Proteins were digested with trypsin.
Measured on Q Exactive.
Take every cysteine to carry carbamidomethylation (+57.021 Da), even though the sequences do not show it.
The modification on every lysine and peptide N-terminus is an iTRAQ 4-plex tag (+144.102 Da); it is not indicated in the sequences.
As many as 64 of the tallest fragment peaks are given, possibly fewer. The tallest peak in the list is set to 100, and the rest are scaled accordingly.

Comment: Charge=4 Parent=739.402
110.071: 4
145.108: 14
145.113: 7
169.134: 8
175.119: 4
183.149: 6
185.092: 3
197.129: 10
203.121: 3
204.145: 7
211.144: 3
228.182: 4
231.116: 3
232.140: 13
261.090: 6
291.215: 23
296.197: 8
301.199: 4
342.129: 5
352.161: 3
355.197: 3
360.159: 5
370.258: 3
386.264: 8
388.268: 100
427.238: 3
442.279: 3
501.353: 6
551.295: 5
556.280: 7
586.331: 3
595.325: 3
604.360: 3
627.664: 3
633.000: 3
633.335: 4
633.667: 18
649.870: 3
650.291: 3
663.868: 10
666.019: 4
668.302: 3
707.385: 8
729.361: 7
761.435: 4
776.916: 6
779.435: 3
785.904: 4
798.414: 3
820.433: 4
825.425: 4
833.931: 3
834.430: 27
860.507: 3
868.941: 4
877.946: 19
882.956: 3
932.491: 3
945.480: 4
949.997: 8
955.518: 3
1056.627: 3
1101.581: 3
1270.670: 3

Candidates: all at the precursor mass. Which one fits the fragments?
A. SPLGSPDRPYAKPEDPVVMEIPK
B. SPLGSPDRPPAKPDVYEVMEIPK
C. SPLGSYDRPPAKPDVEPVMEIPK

SPLGSPDRPYAKPEDPVVMEIPK, option A. Matches (b and y ions) = 15 for A, 9 for B and 9 for C.

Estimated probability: 0.99
Peak annotations: [(388.268, "y(2)"), (291.215, "y(1)"), (633.667, "b(15)(3+)"), (145.108, "whole tag"), (232.140, "b(1)"), (197.129, "internal PV"), (169.134, "internal PV-CO"), (296.197, "internal PVV"), (949.997, "b(15)(2+)"), (556.280, "internal PVVME"), (204.145, "a(1)"), (183.149, "internal PL-CO"), (501.353, "y(3)"), (261.090, "internal ME"), (342.129, "internal PED"), (360.159, "internal VME"), (761.435, "y(5)"), (666.019, "b(16)(3+)"), (301.199, "a(2)"), (203.121, "internal VM-CO"), (231.116, "internal VM"), (355.197, "internal PLGS"), (370.258, "y(2)-H2O"), (779.435, "b(12)(2+)"), (860.507, "y(6)"), (211.144, "internal PL"), (604.360, "internal PYAK"), (442.279, "b(3)"), (185.092, "internal SP"), (798.414, "b(7)"), (595.325, "b(14)(3+)"), (1056.627, "y(8)"), (586.331, "b(5)"), (427.238, "internal PVVM")]